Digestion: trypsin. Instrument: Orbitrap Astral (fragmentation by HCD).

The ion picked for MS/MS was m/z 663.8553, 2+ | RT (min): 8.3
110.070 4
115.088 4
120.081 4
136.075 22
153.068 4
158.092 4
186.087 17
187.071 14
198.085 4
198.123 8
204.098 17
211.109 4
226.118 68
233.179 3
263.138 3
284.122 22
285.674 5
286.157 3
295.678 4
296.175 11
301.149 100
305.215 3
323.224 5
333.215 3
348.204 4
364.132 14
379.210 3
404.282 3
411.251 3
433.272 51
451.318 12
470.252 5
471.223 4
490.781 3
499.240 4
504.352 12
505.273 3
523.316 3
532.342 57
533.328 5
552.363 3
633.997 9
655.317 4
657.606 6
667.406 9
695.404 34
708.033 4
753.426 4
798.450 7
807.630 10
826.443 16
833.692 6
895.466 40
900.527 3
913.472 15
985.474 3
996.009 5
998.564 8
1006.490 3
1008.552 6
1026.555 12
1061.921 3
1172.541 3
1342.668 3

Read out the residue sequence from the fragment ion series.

With a charge of 2+, the precursor at m/z 663.8553 amounts to 1325.696 Da as a neutral molecule.

b ions read from the N-terminal end; the starting point is a proton (1.007):
b1 433.272: +432.265 = Q with the terminal +304.21
b2 532.342: +99.070 = V
b3 695.404: +163.062 = Y
b4 826.443: +131.039 = M
b5 913.472: +87.029 = S
b6 1026.555: +113.083 = L/I
From the final b ion to the full peptide (MH+, water subtracted): 282.14 = residues not identified by this step

The steps fix [TMTpro]-QVYMSL<gap 282.14>, where a mass stands for residues that they leave open. Any L could be I.

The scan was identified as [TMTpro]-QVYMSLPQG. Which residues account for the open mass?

The gap of 282.14 is PQG, calculated 282.133.
The whole peptide comes to 1325.697 Da, against 1325.696 measured.

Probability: 99%
Explained peaks:
* 204.10 = y_2
* 301.15 = y_3
* 433.27 = b_1
* 532.34 = b_2
* 695.40 = b_3
* 826.44 = b_4
* 913.47 = b_5
* 1026.56 = b_6
* 186.09 = y_2-H2O
* 187.07 = y_2-NH3
* 284.12 = y_3-NH3
* 895.47 = b_5-H2O
* 1008.55 = b_6-H2O
* 667.41 = a_3
* 798.45 = a_4
* 998.56 = a_6
* 198.12 = internal PQ-CO
* 226.12 = internal PQ
* 263.14 = internal VY
* 136.08 = imm(Y)
* 305.22 = tag ion